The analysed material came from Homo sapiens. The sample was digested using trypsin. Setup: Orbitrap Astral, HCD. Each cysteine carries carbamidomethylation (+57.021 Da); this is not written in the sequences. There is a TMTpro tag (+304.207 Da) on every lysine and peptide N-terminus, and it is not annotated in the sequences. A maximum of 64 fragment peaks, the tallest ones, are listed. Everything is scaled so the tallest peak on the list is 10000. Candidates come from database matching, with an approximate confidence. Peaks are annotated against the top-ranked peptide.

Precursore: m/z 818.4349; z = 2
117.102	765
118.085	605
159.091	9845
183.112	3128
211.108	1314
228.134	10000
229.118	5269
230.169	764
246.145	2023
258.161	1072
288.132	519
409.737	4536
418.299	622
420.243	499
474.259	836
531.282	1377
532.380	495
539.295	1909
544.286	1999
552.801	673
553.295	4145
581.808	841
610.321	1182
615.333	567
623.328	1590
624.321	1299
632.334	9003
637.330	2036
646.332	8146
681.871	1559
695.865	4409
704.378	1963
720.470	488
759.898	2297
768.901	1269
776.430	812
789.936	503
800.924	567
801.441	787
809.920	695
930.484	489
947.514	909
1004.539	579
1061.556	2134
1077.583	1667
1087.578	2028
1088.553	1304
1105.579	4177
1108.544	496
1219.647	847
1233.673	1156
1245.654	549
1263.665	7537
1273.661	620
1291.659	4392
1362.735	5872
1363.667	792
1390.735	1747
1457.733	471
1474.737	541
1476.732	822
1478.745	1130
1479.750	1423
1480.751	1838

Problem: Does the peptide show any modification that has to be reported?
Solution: Modifications to report: none.

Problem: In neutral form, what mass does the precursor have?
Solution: It is 1634.855 Da, since (m/z − 1.00728) × 2 gives that value.

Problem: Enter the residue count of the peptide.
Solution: The peptide has 11 residues.

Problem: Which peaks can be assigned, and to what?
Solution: y1 (118.085); imm W (159.091); y2-H2O (228.134); y2-NH3 (229.118); y2 (246.145); int(TW) (288.132); b1 (418.299); b5²⁺ (474.259); b7-H2O²⁺ (544.286); b7²⁺ (553.295); y5 (632.334); b8-H2O²⁺ (637.330); b8²⁺ (646.332); b9²⁺ (695.865); b10²⁺ (759.898); b4-NH3 (801.441); prec-NH3²⁺ (809.920); b5-NH3 (930.484); b5 (947.514); b6 (1004.539); a7 (1077.583); b7-H2O (1087.578); b7-NH3 (1088.553); b7 (1105.579); a8 (1263.665); b8-H2O (1273.661); b8 (1291.659); a9 (1362.735); b9 (1390.735)

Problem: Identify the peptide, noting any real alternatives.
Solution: LREDEGTWVQV
Confidence in the match: near certain, 99%